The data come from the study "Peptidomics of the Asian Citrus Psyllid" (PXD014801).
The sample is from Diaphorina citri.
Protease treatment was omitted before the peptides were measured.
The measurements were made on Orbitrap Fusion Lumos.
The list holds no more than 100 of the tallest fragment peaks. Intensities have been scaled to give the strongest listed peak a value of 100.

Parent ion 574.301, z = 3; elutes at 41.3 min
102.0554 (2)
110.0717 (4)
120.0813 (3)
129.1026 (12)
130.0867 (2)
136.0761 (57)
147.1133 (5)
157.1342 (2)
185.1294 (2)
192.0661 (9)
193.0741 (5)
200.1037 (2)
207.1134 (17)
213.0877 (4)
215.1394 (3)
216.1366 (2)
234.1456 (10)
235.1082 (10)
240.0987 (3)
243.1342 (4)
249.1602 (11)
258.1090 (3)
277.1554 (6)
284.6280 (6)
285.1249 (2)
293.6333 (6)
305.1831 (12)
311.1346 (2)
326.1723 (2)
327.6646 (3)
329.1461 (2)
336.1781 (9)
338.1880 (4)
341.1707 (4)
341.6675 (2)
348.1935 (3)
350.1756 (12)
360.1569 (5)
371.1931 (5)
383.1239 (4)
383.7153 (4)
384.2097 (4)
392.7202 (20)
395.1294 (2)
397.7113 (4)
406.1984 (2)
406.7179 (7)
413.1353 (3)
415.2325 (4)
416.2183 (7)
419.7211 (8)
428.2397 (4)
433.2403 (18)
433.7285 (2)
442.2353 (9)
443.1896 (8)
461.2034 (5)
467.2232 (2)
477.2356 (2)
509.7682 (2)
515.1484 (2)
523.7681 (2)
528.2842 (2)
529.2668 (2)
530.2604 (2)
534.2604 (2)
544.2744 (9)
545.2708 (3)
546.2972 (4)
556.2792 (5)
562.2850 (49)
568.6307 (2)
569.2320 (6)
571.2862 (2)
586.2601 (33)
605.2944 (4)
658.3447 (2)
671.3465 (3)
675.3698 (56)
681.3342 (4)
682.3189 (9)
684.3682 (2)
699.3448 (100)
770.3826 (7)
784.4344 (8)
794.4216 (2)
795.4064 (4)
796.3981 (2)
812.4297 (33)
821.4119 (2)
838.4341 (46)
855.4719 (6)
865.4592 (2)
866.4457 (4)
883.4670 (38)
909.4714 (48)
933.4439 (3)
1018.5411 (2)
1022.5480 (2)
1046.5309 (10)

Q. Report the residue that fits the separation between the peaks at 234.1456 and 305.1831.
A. A gap of 71.0375 fits alanine (A), residue mass 71.0371.

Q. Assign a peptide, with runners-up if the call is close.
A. QERGDLIAYLEQASK [secure]

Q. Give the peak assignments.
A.
699.3448 b6
136.0761 immonium Y
675.3698 y6
562.2850 y5
909.4714 y8
838.4341 y7
883.4670 b8
586.2601 b5
812.4297 b7
433.2403 y4
207.1134 int. AY-28
129.1026 y1-18
350.1756 b6^2+
305.1831 y3
249.1602 int. YL-28
235.1082 int. AY
234.1456 y2
1046.5309 b9
442.2353 b8^2+
682.3189 b6-17
544.2744 y5-18
419.7211 y7^2+
784.4344 a7
406.7179 b7^2+
416.2183 y4-17
569.2320 b5-17
293.6333 b5^2+
284.6280 b5-18^2+
855.4719 a8
277.1554 int. YL
147.1133 y1
371.1931 int. LEQ
415.2325 y4-18
338.1880 y6^2+
243.1342 int. LE
681.3342 b6-18
866.4457 b8-17
795.4064 b7-17
341.1707 b6-18^2+
397.7113 b7-18^2+
671.3465 a6
348.1935 int. IAY
240.0987 b2-18
258.1090 b2
215.1394 int. LE-28
311.1346 int. EQA-18
329.1461 int. EQA
568.6307 p-17^3+
658.3447 y6-17
1018.5411 a9
200.1037 int. QA
477.2356 int. AYLE
523.7681 b9^2+
794.4216 b7-18
406.1984 int. YLE
185.1294 int. IA
157.1342 int. IA-28
1022.5480 y9
534.2604 int. YLEQ
216.1366 y2-18
130.0867 y1-17
865.4592 b8-18
102.0554 immonium E
821.4119 y7-17

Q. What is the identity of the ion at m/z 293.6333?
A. Assignment for m/z 293.6333: b5^2+, i.e. the first 5 residues (QERGD), charge 2+.